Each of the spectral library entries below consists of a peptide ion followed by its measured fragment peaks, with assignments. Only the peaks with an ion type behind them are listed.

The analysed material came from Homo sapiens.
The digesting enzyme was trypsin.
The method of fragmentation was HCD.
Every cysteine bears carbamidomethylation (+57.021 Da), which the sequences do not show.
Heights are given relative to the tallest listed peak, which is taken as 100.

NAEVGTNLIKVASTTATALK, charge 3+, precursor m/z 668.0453
(129.103, 30) <y1-H2O>
(130.087, 5) <y1-NH3>
(141.066, 18) <int. GT-H2O>
(147.113, 10) <y1>
(158.093, 59) <a2>
(159.077, 5) <int. GT>
(169.061, 27) <b2-NH3>
(173.092, 4) <int. TA>
(186.088, 100) <b2>
(201.087, 6) <int. AE>
(242.187, 4) <y2-H2O>
(260.197, 5) <y2>
(297.121, 8) <b3-H2O>
(298.103, 16) <b3-NH3>
(315.130, 75) <b3>
(331.234, 5) <y3>
(386.205, 9) <a4>
(396.188, 3) <b4-H2O>
(397.172, 4) <b4-NH3>
(414.198, 17) <b4>
(432.282, 7) <y4>
(503.321, 9) <y5>
(545.828, 6) <y11^2>
(604.368, 11) <y6>
(662.371, 4) <p-NH3^3>
(705.418, 14) <y7>
(715.929, 4) <y14^2>
(766.451, 4) <y15^2>
(766.960, 5) <y15^2 13C>
(786.460, 5) <y16-NH3^2>
(792.448, 44) <y8>
(794.969, 81) <y16^2>
(835.496, 4) <y17-H2O^2>
(835.996, 7) <y17-NH3^2>
(844.503, 81) <y17^2>
(863.485, 28) <y9>
(895.453, 5) <b9-NH3>
(900.020, 14) <y18-H2O^2>
(909.025, 76) <y18^2>
(912.484, 6) <b9>
(944.544, 8) <y19^2>
(962.553, 19) <y10>
(1090.648, 16) <y11>
(1203.726, 7) <y12>
Confidence in the match: 99%

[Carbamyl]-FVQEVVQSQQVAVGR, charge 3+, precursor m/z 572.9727
(101.071, 30) <imm(Q)>
(102.055, 10) <imm(E)>
(112.087, 4) <imm(R-NH3)>
(120.081, 100) <imm(F)>
(158.092, 4) <y1-NH3>
(163.086, 42) <a1>
(175.119, 42) <y1>
(191.081, 49) <b1>
(215.116, 4) <y2-NH3>
(228.134, 30) <int. AVG>
(232.139, 20) <y2>
(290.149, 6) <b2>
(331.206, 15) <y3>
(339.166, 4) <int. VQE-H2O>
(357.176, 22) <int. VQE>
(402.245, 42) <y4>
(456.244, 5) <int. VQEV>
(477.757, 4) <y9-H2O^2>
(501.314, 27) <y5>
(629.373, 26) <y6>
(727.366, 22) <b6-H2O>
(757.432, 5) <y7>
(844.459, 27) <y8>
(955.488, 9) <y9-NH3>
(972.517, 18) <y9>
(1071.585, 12) <y10>
(1170.658, 4) <y11>
Confidence in the match: 99%

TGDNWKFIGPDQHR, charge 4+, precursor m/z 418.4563
(101.072, 8) <imm(Q)>
(110.072, 65) <imm(H)>
(112.087, 17) <imm(R-NH3)>
(120.081, 100) <imm(F)>
(129.113, 6) <imm(R)>
(131.082, 12) <a2>
(141.066, 5) <b2-H2O>
(158.093, 8) <y1-NH3>
(159.078, 8) <b2>
(159.091, 37) <imm(W)>
(175.119, 80) <y1>
(212.107, 7) <y3-NH3^2>
(312.178, 14) <y2>
(326.661, 13) <y5^2>
(355.173, 7) <y6^2>
(423.210, 5) <y3-NH3>
(440.233, 23) <y3>
(555.265, 14) <y4>
(709.336, 32) <y6>
(822.423, 5) <y7>
(969.493, 5) <y8>
Confidence in the match: 99%